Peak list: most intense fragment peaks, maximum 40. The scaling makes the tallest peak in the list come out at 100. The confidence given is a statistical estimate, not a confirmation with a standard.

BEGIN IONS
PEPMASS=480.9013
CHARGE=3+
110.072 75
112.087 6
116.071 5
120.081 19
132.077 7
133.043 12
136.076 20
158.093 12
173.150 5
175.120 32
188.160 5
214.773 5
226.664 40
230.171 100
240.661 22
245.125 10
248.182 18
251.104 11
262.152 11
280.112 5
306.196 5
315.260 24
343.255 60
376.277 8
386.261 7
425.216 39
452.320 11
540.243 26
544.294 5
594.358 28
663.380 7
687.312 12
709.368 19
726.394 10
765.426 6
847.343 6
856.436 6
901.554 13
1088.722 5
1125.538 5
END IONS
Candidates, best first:
  [+229.1629]-LHNC[+57.0215]FDYSR: 99%
Elemental formula: C60[13C]4H94N17[15N]O18S; Theoretical neutral mass: 1439.6819 Da; Error: +0.1 ppm; Explained intensity: 74%; Observed mass: 1439.682 Da; Order taken from the database: none
Marked peaks: 175.120 = y1; 262.152 = y2; 425.216 = y3; 540.243 = y4; 687.312 = y5; 847.343 = y6; 343.255 = b1; 240.661 = b2 2+; 594.358 = b3; 158.093 = y1-NH3; 245.125 = y2-NH3; 315.260 = a1; 452.320 = a2; 251.104 = int(YS); 110.072 = Imm-H; 112.087 = Imm-R-NH3; 120.081 = Imm-F; 133.043 = Imm-C(cam); 136.076 = Imm-Y; 230.171 = intact tag

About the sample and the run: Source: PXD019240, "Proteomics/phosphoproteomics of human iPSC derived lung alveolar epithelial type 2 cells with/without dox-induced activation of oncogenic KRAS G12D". The biological source of the sample is Homo sapiens. Sample conditions: strain: iPSC line with NKX2-1 GFP and SFTPC tdTomato reporters; material: iPSC-derived alveolar epithelial type 2 cells; genotype: doxycycline-inducible KRAS G12D in AAVS1; extract: whole proteome; tmt mix: doxycycline vs vehicle. For digestion, trypsin was used. Recorded on Q Exactive HF-X. Fragment peaks have been charge-reduced to 1+ wherever their charge could be determined.